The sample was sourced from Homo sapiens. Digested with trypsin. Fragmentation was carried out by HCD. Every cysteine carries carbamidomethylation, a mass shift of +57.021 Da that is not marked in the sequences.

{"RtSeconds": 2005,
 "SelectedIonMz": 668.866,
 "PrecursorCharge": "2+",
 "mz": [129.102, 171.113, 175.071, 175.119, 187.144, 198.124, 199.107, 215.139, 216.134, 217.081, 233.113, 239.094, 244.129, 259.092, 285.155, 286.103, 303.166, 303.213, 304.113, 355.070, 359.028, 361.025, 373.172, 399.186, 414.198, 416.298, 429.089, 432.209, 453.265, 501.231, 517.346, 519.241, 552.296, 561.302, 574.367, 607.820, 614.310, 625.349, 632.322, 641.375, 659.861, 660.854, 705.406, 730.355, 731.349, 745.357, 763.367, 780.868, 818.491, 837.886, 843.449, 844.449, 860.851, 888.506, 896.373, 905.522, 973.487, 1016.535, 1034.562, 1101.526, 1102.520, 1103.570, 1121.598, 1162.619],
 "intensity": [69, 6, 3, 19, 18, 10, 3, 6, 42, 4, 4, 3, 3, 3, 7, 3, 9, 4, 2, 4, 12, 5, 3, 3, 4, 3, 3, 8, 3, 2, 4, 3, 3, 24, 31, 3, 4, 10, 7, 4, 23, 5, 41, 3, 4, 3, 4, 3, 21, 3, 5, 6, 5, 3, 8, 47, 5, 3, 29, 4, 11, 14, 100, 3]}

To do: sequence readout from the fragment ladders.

Precursor neutral mass is 1335.717 Da (m/z 668.866, charge state 2+).

We read the y series from the C-terminus, starting from water plus a proton (19.018):
y1 175.119: +156.101 = R
y2 303.213: +128.094 = K
y3 416.298: +113.085 = L/I
y4 517.346: +101.048 = T
y5 574.367: +57.021 = G
y6 705.406: +131.039 = M
y7 818.491: +113.085 = L/I
y8 905.522: +87.031 = S
y9 1034.562: +129.040 = E
y10 1121.598: +87.036 = S
Remaining mass between the last y ion and MH+: 215.13 = a gap that fits K + S (order open)

b ladder from the N-terminus, baseline proton = 1.007:
b2 216.134: +215.127 = a gap that fits K + S (order open)
b3 303.166: +87.032 = S
b4 432.209: +129.043 = E
b5 519.241: +87.032 = S
b6 632.322: +113.081 = L/I
b7 763.367: +131.045 = M
b(n) 1162.619: +399.252 = an unread stretch
Last b -> MH+ - H2O (whole peptide): 156.10 = R

What the steps support is [215.127 Da]SESLMGTLKR; they leave the rest open. L stands for leucine or isoleucine, which have the same mass.

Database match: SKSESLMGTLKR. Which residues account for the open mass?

215.127 = SK (calculated 215.127)
The whole peptide comes to 1335.718 Da, against 1335.717 measured.

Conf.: 0.99
Explained peaks: y10 = 1121.60, y8 = 905.52, b2 = 216.13, y6 = 705.41, y5 = 574.37, y9 = 1034.56, y10(2+) = 561.30, precursor-H2O(2+) = 659.86, y7 = 818.49, y1 = 175.12, int(TL-CO) = 187.14, y11(2+) = 625.35, b2-H2O = 198.12, b3 = 303.17, b4 = 432.21, b3-H2O = 285.16, b6 = 632.32, int(TL) = 215.14, y4 = 517.35, b6-H2O = 614.31, b7 = 763.37, int(SE) = 217.08, y2 = 303.21, b4-H2O = 414.20, b5 = 519.24, int(SES-H2O) = 286.10, b2-NH3 = 199.11, b11 = 1162.62, y10-H2O(2+) = 552.30, y3 = 416.30, b7-H2O = 745.36, y8(2+) = 453.27, b5-H2O = 501.23, int(SES) = 304.11